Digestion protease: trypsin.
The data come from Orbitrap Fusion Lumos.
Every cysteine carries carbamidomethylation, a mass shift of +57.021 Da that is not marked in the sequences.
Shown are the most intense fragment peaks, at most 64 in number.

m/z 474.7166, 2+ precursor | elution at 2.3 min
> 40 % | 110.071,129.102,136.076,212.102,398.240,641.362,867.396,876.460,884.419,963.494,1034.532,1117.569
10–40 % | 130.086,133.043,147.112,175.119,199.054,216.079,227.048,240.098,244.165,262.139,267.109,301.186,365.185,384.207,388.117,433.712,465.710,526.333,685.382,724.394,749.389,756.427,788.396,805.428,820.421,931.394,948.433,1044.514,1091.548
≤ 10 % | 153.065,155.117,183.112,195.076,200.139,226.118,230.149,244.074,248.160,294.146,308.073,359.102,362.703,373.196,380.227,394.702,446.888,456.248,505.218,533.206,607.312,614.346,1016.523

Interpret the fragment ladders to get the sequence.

At charge 2+, a precursor m/z of 474.7166 gives a neutral mass of 947.419 Da.

The y series is read from the C-terminus and starts from water plus a proton (19.018):
y1 147.112: +128.094 = K
y2 244.165: +97.053 = P
y3 301.186: +57.021 = G
y4 398.240: +97.054 = P
y5 526.333: +128.093 = K
y6 641.362: +115.029 = D
y7 788.396: +147.034 = M(+15.99)
MH+ minus the last y ion: 160.03 = C(+57.02)

Result: CM(+15.99)DKPGPK, 947.420 Da (calculated).

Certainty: 0.99
Matched peaks: 129.10 y1-H2O, 130.09 y1-NH3, 133.04 a1, 147.11 y1, 244.07 b2-CH4SO, 244.17 y2, 301.19 y3, 308.07 b2, 359.10 b3-CH4SO, 362.70 y7-CH4SO++, 380.23 y4-H2O, 394.70 y7++, 398.24 y4, 465.71 precursor-H2O++, 526.33 y5, 641.36 y6, 724.39 y7-CH4SO, 788.40 y7, 948.43 precursor